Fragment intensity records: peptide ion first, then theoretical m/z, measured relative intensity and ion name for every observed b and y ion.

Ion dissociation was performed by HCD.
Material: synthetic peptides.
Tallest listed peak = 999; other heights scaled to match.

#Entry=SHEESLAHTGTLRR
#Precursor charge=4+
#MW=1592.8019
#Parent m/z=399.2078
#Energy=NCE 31
m/z|abundance|Annotation
175.119|280|y1
225.098|649|b2
280.831|380|y7^3
301.690|130|y5^2
304.510|130|y8^3
342.205|40|y9^3
352.214|829|y6^2
354.141|170|b3
371.216|60|y10^3
420.744|819|y7^2
446.201|10|b8^2
456.262|999|y8^2
483.183|230|b4
502.931|20|y13^3
512.804|160|y9^2
556.320|420|y10^2
570.215|310|b5
602.373|60|y5
620.841|90|y11^2
683.299|90|b6
703.421|70|y6
754.337|60|b7

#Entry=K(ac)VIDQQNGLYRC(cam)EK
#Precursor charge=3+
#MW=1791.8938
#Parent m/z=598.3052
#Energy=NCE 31
m/z|abundance|Annotation
147.113|40|y1
270.181|180|b2
276.155|10|y2
383.265|40|b3
436.186|20|y3
463.232|30|y7^2
584.282|40|y9^2
592.287|50|y4
626.351|10|b5
648.312|170|y10^2
705.825|390|y11^2
755.350|70|y5
762.367|999|y12^2
811.901|210|y13^2
868.435|30|y6
925.474|90|b8
1039.499|90|y8
1167.557|40|y9

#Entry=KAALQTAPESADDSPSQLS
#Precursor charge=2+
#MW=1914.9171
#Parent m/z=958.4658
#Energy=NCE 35
m/z|abundance|Annotation
106.050|70|y1
200.139|30|b2
219.134|80|y2
271.176|110|b3
347.193|60|y3
384.261|180|b4
434.225|30|y4
499.269|20|b10^2
512.319|200|b5
531.277|370|y5
613.367|170|b6
618.309|50|y6
649.815|30|b13^2
684.404|999|b7
693.331|60|b14^2
781.457|40|b8
910.499|200|b9
997.531|60|b10
1068.568|120|b11
1183.595|100|b12
1232.528|60|y12
1298.622|100|b13
1385.654|200|b14

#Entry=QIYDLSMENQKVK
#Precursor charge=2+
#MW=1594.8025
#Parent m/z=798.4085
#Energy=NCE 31
m/z|abundance|Annotation
147.113|162|y1
242.150|486|b2
246.181|189|y2
374.276|162|y3
405.213|108|b3
482.250|81|y8^2
502.335|40|y4
520.240|203|b4
538.792|122|y9^2
596.306|40|y10^2
633.324|40|b5
677.837|324|y11^2
745.420|230|y6
876.461|378|y7
963.493|999|y8
1076.577|324|y9
1191.604|378|y10
1354.667|688|y11

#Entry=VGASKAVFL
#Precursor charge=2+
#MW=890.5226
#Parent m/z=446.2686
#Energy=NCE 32
m/z|abundance|Annotation
132.102|519|y1
157.097|500|b2
228.134|80|b3
279.170|350|y2
315.166|30|b4
443.261|100|b5
514.298|999|b6
577.371|100|y5
613.367|390|b7
664.403|120|y6
735.440|140|y7
760.435|140|b8
792.461|420|y8

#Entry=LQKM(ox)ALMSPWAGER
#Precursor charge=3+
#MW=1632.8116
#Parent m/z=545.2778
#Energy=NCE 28
m/z|abundance|Annotation
175.119|50|y1
242.150|90|b2
294.662|20|b5^2
304.162|10|y2
309.653|30|y5^2
351.204|70|b6^2
358.180|999|y6^2
361.183|180|y3
401.696|210|y7^2
416.725|30|b7^2
432.220|400|y4
460.241|80|b8^2
508.767|30|b9^2
517.280|30|b4
588.317|80|b5
618.299|350|y5
696.842|110|y12^2
701.401|110|b6
715.352|829|y6
760.871|30|y13^2
802.384|320|y7
832.442|60|b7
919.474|90|b8
933.425|150|y8